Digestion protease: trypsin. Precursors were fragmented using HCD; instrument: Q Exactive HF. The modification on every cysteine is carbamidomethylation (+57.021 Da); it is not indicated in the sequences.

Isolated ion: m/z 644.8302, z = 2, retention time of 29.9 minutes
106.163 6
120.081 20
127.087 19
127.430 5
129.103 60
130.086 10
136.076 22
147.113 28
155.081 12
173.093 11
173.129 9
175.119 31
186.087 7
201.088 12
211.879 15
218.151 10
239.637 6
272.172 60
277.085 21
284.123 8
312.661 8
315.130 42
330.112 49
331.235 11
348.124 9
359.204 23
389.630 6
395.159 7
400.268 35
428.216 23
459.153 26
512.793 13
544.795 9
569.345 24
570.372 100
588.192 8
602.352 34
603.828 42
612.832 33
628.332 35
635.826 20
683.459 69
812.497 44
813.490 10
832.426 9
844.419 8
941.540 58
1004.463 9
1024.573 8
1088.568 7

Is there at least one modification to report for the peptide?
Yes, it is modified: oxidation on M3.

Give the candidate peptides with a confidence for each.
EAM[Oxidation]EELGIKPR
Estimated confidence: 0.99

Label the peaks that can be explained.
175.119	y1
272.172	y2
400.268	y3
570.372	y5
683.459	y6
812.497	y7
941.540	y8
1088.568	y9
544.795	y9^2+
201.088	b2
348.124	b3
1024.573	y9-64
512.793	y9-64^2+
284.123	b3-64
330.112	b3-18
459.153	b4-18
588.192	b5-18
173.093	a2
612.832	parent-64^2+
635.826	parent-18^2+
277.085	int(M[Oxidation]E)

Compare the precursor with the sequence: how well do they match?
Using the theoretical m/z of 644.8319, one obtains an error of -2.7 ppm.

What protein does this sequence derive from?
Peptidase T (pepT, Q18AP6), residues 338 to 348.

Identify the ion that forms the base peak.
That's y5 at m/z 570.372, in other words the last 5 residues (GIKPR), charge 1+.